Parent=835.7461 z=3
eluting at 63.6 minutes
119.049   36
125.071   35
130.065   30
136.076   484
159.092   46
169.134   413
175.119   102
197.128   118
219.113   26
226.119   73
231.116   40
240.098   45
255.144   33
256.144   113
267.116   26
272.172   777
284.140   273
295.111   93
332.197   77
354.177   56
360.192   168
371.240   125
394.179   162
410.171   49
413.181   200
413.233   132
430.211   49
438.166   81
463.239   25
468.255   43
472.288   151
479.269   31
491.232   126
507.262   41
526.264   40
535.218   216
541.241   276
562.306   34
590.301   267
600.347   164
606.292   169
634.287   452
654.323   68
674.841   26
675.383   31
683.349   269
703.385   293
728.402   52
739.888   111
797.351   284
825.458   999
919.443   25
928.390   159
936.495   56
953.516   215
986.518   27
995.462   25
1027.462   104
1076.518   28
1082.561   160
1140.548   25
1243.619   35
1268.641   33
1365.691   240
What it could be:
- [Gln->pyro-Glu]-QYYPVYMVLPWEQPQQTVPR (99%)
PTMs: cyclisation to pyroglutamate on the N-terminus; Cleavages seen: 17 of 19; Species: Homo sapiens
Interpreted peaks: 825.458 (y7); 272.172 (y2); 136.076 (imm(Y)); 634.287 (b5); 169.134 (int PV-CO); 703.385 (int PVYMVL); 797.351 (b6); 541.241 (int PWEQ); 284.140 (int PW); 683.349 (y11++); 590.301 (int PVYMV); 1365.691 (y11); 535.218 (b4); 953.516 (y8); 413.181 (int PWE); 606.292 (a5); 360.192 (int YPV); 600.347 (y5); 394.179 (int VYM); 1082.561 (y9); 928.390 (b7); 472.288 (y4); 413.233 (y7++); 491.232 (int PVYM); 371.240 (y3); 197.128 (int PV); 256.144 (int PW-CO); 739.888 (y12++); 1027.462 (b8); 175.119 (y1); 295.111 (int YM); 438.166 (b3); 226.119 (int QP); 354.177 (int QPQ); 728.402 (y6); 410.171 (a3); 159.092 (imm(W)); 468.255 (y8-H2O++); 507.262 (int YMVL); 231.116 (int MV); 526.264 (int LPWE); 255.144 (y2-NH3); 1268.641 (y10); 674.841 (y11-NH3++); 267.116 (int YM-CO); 1140.548 (b9)

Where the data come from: Biological source: Homo sapiens. Acquired with HCD fragmentation.